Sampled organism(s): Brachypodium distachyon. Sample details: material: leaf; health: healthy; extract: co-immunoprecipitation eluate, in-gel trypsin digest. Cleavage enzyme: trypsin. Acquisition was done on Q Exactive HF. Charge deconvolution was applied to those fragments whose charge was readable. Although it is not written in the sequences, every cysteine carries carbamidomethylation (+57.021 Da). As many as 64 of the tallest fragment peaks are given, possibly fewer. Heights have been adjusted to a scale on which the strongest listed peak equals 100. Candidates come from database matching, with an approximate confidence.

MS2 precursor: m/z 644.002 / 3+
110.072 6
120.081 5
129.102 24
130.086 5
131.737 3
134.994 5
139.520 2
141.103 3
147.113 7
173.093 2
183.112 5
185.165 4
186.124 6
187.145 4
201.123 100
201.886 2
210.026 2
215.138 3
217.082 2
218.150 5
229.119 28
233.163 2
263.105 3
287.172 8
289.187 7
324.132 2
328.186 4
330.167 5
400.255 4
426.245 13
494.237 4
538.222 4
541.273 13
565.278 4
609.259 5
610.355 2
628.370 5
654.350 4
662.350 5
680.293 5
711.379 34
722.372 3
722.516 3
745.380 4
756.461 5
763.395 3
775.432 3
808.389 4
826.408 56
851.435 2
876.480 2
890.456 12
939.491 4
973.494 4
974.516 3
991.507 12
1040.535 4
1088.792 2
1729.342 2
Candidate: DLTGKLFDTLDGLDHAAK
Estimated probability: 99%
Other contenders: none found
Modifications: none
Calculated monoisotopic mass: 1928.9844 Da
Bond coverage: 14 of 17
Measured neutral mass: 1928.984 Da
Order not fixed by the main ion series: D1-L2, G4-L6
Interpreted peaks: 147.113: y1, 218.150: y2, 289.187: y3, 426.245: y4, 541.273: y5, 654.350: y6, 711.379: y7, 826.408: y8, 939.491: y9, 1040.535: y10, 851.435: y16++, 229.119: b2, 330.167: b3, 628.370: b6, 775.432: b7, 890.456: b8, 991.507: b9, 129.102: y1-H2O, 130.086: y1-NH3, 808.389: y8-H2O, 763.395: y14-H2O++, 610.355: b6-H2O, 973.494: b9-H2O, 201.123: a2, 186.124: internal GK, 187.145: internal LT-CO, 215.138: internal LT, 217.082: internal DT, 263.105: internal FD, 287.172: internal TGK, 324.132: internal DHA, 400.255: internal LTGK, 110.072: immonium H, 120.081: immonium F